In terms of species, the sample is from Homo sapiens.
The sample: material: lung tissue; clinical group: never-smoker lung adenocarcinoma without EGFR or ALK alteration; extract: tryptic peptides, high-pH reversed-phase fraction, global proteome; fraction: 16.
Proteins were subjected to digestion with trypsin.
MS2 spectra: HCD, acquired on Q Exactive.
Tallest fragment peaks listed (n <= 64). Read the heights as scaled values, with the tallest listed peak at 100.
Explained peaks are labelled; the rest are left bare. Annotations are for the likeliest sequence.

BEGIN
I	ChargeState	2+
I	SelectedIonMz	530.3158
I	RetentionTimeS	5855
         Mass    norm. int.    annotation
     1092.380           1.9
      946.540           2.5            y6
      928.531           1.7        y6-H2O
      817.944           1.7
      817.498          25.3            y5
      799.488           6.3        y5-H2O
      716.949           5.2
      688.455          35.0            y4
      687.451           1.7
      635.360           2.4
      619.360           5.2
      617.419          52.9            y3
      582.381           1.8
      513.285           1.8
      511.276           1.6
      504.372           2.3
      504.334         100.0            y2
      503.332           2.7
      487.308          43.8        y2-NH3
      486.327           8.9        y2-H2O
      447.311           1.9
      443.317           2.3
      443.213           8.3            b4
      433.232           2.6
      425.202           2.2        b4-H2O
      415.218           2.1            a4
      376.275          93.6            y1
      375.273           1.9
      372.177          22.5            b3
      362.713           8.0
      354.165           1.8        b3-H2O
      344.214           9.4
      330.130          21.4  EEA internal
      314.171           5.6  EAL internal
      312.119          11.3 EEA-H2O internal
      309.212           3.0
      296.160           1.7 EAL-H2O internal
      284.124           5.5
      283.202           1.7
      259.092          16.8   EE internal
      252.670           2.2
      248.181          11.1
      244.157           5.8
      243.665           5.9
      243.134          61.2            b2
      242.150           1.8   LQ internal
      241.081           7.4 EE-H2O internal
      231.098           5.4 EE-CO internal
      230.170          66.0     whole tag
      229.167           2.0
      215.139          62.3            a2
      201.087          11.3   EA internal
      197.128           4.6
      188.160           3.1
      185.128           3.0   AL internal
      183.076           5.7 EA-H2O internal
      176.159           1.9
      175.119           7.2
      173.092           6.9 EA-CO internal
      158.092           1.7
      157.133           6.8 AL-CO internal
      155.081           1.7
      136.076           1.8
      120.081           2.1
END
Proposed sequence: IEEALQK(tmt)
Probability: 0.60
Competing matches: LEEALQK(tmt) (confidence 0.35)
I/L variants: identical fragment masses.
Neutral mass: 1058.617 Da